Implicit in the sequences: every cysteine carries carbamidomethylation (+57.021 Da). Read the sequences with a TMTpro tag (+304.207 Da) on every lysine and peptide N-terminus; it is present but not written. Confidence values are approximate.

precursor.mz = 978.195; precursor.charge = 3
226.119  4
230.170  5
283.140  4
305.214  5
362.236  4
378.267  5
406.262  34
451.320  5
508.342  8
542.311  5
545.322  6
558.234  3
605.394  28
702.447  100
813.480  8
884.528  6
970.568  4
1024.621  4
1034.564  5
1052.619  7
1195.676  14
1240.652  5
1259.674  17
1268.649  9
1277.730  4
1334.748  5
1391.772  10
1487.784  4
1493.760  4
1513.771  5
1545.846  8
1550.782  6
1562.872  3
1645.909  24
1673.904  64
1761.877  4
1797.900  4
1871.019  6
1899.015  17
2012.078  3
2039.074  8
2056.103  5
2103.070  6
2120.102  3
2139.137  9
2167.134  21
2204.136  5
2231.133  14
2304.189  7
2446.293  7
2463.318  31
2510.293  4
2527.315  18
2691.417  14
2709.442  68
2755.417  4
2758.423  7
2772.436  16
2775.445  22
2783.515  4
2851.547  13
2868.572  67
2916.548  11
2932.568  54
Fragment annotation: 451.320 (y1); 508.342 (y2); 605.394 (y3); 702.447 (y4); 1034.564 (y7); 1259.674 (y9); 2527.315 (y22); 406.262 (b1); 884.528 (b5); 1052.619 (b7); 1277.730 (b9); 1334.748 (b10); 1391.772 (b11); 1545.846 (b13); 1673.904 (b14); 1899.015 (b16); 2103.070 (b18); 2231.133 (b19); 813.480 (y5-17); 970.568 (y7-64); 1195.676 (y9-64); 2463.318 (y22-64); 2510.293 (y22-17); 2039.074 (b18-64); 2167.134 (b19-64); 378.267 (a1); 1024.621 (a7); 1645.909 (a14); 1871.019 (a16); 2932.568 (precursor); 226.119 (int PQ); 283.140 (int PQG); 558.234 (int PQGM[Oxidation]Q); 305.214 (whole tag)
Shortlist:
* TPPQRPAPQGGPGQPQGM[Oxidation]QPPGK	99%
Mods: oxidation on M18
Monoisotopic mass: 2931.5634 Da
Matched intensity: 63%
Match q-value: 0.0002
Organism: Rattus norvegicus
Neutral mass: 2931.563 Da
Order not fixed by the main ion series: P2-R5, P6-A7, P8-Q9, P12-G13, P15-Q16, G17-M18

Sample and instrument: The sample was sourced from Rattus norvegicus. Conditions of this sample: material: hippocampus; time: aged (70 weeks old at start); tmt mix: ethanol gavage and water gavage rats; fraction: 6. Digestion: trypsin. The instrument was Q Exactive HF.